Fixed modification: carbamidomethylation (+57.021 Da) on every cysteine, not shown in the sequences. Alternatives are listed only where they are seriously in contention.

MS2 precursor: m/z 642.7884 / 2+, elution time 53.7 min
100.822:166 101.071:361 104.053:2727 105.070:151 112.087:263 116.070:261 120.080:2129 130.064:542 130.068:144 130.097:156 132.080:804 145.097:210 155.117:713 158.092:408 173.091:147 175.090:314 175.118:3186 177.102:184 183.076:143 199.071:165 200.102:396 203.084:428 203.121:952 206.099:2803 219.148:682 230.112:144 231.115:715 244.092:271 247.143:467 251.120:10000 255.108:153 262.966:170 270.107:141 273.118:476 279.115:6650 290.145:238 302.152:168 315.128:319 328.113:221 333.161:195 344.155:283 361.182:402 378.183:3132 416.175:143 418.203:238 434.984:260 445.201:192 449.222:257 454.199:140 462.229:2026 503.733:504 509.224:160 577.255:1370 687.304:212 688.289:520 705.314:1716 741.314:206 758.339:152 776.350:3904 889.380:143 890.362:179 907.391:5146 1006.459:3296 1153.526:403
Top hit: MFVMAQDTADR
Estimated confidence: firm, 99%
Precursor error: -1.2 ppm
Cleavages seen: 10 of 10
Precursor neutral mass: 1283.562 Da
Order not shown by the fragments: none
Peaks accounted for:
101.071  imm(Q)
104.053  imm(M)
112.087  imm(R-NH3)
120.080  imm(F)
145.097  internal TA-CO
158.092  y1-NH3
173.091  internal TA
175.090  internal MA-CO
175.118  y1
200.102  internal AQ
203.084  internal MA
203.121  internal VM-CO
219.148  internal FV-CO
231.115  internal VM
244.092  internal QD
247.143  internal FV
251.120  a2
273.118  y2-NH3
279.115  b2
290.145  y2
302.152  internal VMA
315.128  internal AQD
344.155  y3-NH3
361.182  y3
378.183  b3
416.175  internal AQDT
445.201  y4-NH3
449.222  internal FVMA
454.199  y8++
462.229  y4
503.733  y9++
509.224  b4
577.255  y5
687.304  y6-H2O
688.289  y6-NH3
705.314  y6
758.339  y7-H2O
776.350  y7
889.380  y8-H2O
890.362  y8-NH3
907.391  y8
1006.459  y9
1153.526  y10

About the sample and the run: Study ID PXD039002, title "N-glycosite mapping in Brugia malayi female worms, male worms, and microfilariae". The sample was taken from Brugia malayi. Conditions of this sample: material: whole worms; time: adult female; treatment: PNGase F deglycosylation in 18O water; extract: total tryptic peptides (no enrichment). Digestion enzyme: trypsin. Note that the data were acquired on Q Exactive with HCD fragmentation.